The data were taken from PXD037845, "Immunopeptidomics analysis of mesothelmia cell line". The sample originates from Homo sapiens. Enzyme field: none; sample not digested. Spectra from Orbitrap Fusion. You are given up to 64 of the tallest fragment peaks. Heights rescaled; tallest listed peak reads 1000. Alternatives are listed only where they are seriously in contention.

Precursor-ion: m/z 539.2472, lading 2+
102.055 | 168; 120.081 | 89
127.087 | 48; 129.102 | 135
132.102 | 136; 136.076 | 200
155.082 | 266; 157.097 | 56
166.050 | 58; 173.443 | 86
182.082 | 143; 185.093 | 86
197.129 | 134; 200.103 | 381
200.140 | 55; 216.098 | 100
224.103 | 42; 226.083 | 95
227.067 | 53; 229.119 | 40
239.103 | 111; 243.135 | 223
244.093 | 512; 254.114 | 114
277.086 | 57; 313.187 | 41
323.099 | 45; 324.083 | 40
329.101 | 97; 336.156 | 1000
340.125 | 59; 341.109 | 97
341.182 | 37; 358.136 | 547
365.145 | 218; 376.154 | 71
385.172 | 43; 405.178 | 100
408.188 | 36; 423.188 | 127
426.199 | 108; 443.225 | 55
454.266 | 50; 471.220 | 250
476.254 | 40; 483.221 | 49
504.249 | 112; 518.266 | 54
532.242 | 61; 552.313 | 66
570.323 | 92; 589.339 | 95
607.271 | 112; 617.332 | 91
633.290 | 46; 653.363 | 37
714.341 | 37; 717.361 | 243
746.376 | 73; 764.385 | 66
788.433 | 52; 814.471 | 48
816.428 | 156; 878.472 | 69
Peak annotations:
182.08 → y_1 +Y
239.10 → y_2 +G
336.16 → y_3 +P
423.19 → y_4 +S
607.27 → y_6 +PS
244.09 → b_2 +NE
358.14 → b_3 +N
471.22 → b_4 +L
405.18 → y_4-H2O
226.08 → b_2-H2O
227.07 → b_2-NH3
340.13 → b_3-H2O
341.11 → b_3-NH3
216.10 → a_2
443.23 → a_4
127.09 → PG-CO internal
155.08 → PG internal
157.10 → PS-CO internal
185.09 → PS internal
426.20 → PSSPG internal
102.06 → imm E
136.08 → imm Y
Potential peptides: {"NENLPSSPGY": "99%"}
PTMs: none | Calculated mass: 1076.4775 Da | Bonds covered: 7 of 9 | From protein: HMG box-containing protein 1 (HBP1, O60381) | Position in protein: 38-47 | Taxon: Homo sapiens | Precursor neutral mass: 1076.480 Da
Looks chimeric with: AQIKEM(+15.99)VEL, charge 2, m/z 538.79; its peaks: y_1 132.10, b_2 200.10, b_3 313.19, b_5 570.32, b_6 717.36, y_6 764.39, b_7 816.43